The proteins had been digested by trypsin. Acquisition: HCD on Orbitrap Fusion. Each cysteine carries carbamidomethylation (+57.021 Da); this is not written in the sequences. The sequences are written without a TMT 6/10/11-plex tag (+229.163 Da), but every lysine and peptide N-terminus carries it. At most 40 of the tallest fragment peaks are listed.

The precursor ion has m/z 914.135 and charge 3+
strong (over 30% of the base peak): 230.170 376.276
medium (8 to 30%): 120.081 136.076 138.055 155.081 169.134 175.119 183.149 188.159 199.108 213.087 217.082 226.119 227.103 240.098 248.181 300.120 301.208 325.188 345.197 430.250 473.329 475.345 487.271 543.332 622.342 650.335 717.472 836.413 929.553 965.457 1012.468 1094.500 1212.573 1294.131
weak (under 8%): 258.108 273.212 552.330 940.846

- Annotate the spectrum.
  136.076 Imm-Y | 230.170 tag ion | 273.212 a1 | 301.208 b1 | 376.276 y1 | 430.250 b2 | 475.345 y2 | 487.271 b3 | 543.332 y7^2 | 622.342 a4 | 650.335 b4 | 717.472 y4 | 836.413 b5 | 929.553 y6 | 965.457 b6 | 1012.468 b15^2 | 1094.500 b7

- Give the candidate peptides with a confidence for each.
  AEGYWEELMDTTRPDIEVK, confident

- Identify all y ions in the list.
  y1, y2, y4, y6 and y7.

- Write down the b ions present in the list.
  b1, b2, b3, b4, b5, b6, b7 and b15.